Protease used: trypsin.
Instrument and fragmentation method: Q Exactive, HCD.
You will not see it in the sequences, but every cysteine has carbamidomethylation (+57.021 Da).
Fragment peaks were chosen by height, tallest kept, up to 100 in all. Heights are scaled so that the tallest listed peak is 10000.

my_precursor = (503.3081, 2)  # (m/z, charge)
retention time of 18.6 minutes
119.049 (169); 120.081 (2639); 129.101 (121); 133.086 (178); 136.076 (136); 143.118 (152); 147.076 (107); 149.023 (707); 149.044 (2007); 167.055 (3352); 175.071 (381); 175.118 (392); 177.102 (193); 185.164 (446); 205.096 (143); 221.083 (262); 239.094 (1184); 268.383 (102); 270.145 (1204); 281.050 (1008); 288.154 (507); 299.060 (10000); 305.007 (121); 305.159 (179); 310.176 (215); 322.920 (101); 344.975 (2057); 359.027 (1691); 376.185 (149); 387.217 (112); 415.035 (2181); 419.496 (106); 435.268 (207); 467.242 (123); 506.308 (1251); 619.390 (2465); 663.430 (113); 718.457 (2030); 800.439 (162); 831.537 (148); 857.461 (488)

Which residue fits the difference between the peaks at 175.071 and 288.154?
The residue mass of leucine or isoleucine (L/I) is 113.084, which matches the gap of 113.083.

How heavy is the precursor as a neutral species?
The m/z less the proton mass (1.00728), all multiplied by 2, is 1004.602 Da.

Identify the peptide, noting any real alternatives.
SSIVLALFR
Confidence: firm
Alternatives: n/a

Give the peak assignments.
F immonium at 120.081 | a2 at 147.076 | b2 at 175.071 | y1 at 175.118 | b3-H2O at 270.145 | b3 at 288.154 | y2-NH3 at 305.159 | y3 at 435.268 | y4 at 506.308 | y5 at 619.390 | y6 at 718.457 | y7 at 831.537

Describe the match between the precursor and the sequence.
The calculated m/z equals 503.3082; accordingly, the error equals -0.2 ppm.

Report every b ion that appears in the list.
b2 and b3.

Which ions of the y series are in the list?
y1, y3, y4, y5, y6 and y7.